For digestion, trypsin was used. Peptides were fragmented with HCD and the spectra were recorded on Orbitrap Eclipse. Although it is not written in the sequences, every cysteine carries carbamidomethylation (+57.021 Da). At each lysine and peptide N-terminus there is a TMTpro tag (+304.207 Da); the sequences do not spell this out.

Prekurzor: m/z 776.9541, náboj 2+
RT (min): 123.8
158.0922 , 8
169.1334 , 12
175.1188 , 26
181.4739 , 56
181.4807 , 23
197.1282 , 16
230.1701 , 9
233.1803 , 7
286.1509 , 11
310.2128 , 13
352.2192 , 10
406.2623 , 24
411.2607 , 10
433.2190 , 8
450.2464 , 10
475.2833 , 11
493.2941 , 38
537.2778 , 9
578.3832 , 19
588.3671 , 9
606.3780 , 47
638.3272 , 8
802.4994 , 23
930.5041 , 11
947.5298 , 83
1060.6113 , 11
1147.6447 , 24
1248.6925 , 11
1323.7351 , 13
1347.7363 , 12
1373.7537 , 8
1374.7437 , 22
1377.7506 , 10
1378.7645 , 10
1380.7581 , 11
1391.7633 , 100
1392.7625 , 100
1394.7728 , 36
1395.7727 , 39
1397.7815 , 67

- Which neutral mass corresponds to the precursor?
  Mass (neutral) 1551.894 Da, computed as (m/z − 1.00728) × 2.

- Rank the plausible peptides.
  TSIPVLTSFGAR
Probability correct: 99%

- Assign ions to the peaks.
  175.12,y1
450.25,y4
537.28,y5
638.33,y6
947.53,y9
1060.61,y10
1147.64,y11
406.26,b1
493.29,b2
606.38,b3
802.50,b5
158.09,y1-17
286.15,y3-17
433.22,y4-17
930.50,y9-17
475.28,b2-18
588.37,b3-18
578.38,a3
310.21,internal IPV
411.26,internal PVLT